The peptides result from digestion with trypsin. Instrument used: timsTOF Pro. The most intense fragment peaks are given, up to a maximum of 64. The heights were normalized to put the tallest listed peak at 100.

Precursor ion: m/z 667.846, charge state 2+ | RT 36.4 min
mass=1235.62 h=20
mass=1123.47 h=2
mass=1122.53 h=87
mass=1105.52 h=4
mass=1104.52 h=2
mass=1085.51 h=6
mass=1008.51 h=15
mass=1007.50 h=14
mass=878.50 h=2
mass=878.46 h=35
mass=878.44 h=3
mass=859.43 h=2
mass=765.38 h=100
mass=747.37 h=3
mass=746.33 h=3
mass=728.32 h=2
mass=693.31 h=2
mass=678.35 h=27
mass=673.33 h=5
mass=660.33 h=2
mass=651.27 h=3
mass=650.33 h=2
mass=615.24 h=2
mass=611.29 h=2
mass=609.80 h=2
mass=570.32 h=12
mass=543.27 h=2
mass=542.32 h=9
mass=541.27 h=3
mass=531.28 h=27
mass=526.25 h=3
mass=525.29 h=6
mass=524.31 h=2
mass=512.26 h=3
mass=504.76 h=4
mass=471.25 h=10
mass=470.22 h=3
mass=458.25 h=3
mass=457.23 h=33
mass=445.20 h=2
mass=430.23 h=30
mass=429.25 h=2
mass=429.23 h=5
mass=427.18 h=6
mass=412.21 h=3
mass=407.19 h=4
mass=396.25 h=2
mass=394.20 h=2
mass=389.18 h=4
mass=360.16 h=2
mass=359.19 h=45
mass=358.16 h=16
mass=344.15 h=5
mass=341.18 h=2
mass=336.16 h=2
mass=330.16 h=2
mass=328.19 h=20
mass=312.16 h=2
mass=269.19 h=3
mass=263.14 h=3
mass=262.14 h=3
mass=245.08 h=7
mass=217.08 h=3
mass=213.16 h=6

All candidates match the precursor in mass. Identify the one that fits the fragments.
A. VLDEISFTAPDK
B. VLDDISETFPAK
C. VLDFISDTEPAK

Selected: A, VLDEISFTAPDK.

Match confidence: 99%
Interpreted peaks: b2 (213.16) | DE-CO internal (217.08) | DE internal (245.08) | y2 (262.14) | b3 (328.19) | EIS internal (330.16) | SFT internal (336.16) | y3-H2O (341.18) | LDE internal (358.16) | y3 (359.19) | SFTA internal (407.19) | a4 (429.23) | y4 (430.23) | b4 (457.23) | y5 (531.28) | a5 (542.32) | b5 (570.32) | y11-NH3²⁺ (609.80) | y6 (678.35) | y7-H2O (747.37) | y7 (765.38) | y8 (878.46) | y9 (1007.50) | y9 iso1 (1008.51) | y10-H2O (1104.52) | y10 (1122.53) | y11 (1235.62)